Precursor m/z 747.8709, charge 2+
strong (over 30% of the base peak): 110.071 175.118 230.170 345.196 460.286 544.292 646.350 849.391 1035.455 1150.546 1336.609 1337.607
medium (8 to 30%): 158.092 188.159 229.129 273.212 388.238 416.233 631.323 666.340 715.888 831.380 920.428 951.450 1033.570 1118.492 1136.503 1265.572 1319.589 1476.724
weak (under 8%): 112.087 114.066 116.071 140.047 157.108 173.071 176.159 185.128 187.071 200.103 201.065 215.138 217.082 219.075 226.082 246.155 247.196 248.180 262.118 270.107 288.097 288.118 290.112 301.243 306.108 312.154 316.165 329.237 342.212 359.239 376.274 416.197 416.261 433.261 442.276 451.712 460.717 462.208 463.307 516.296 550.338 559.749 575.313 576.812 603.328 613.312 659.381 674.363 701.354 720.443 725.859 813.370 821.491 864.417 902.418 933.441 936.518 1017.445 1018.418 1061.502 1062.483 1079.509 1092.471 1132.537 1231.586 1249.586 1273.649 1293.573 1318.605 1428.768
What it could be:
* [TMT6plex]-DAQSW[Dioxidation]ADTLAR [probable, 90%]
Molecular formula: C60[13C]4H100N17[15N]O23
Calculated mass: 1493.7313 Da
Precursor error: -2.7 ppm
Explained intensity: 64%
Cleavages seen: 10 of 10
Precursor neutral mass: 1493.727 Da
Stretches of unproven order: none
Ions assigned:
imm R-NH3: 112.09
y1-H2O: 157.11
y1-NH3: 158.09
y1: 175.12
int(LA): 185.13
int(AD): 187.07
int(AQ): 200.10
int(TL): 215.14
int(DT): 217.08
y2-NH3: 229.13
cleaved tag: 230.17
y2: 246.16
int(W[Dioxidation]A-CO): 262.12
int(ADT-H2O): 270.11
int(SW[Dioxidation]-H2O): 288.10
int(ADT): 288.12
int(W[Dioxidation]A): 290.11
int(SW[Dioxidation]): 306.11
y3-NH3: 342.21
b1: 345.20
y3: 359.24
a2: 388.24
b2: 416.23
y4-H2O: 442.28
y4: 460.29
a3: 516.30
b3: 544.29
y5: 575.31
a4: 603.33
b4-H2O: 613.31
b4: 631.32
y6: 646.35
b5-H2O: 831.38
b5: 849.39
y7: 864.42
b6-H2O: 902.42
b6: 920.43
y8-H2O: 933.44
y8: 951.45
b7-H2O: 1017.45
b7: 1035.46
y9-H2O: 1061.50
y9-NH3: 1062.48
y9: 1079.51
b8-H2O: 1118.49
y10-H2O: 1132.54
b8: 1136.50
y10: 1150.55
b9-H2O: 1231.59
b9: 1249.59

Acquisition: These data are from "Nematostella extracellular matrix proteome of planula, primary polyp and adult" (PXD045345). Species: Nematostella vectensis. Recorded for this sample: material: decellularized mesoglea (extracellular matrix). Protein digestion was performed with trypsin. Spectra were acquired on Q Exactive.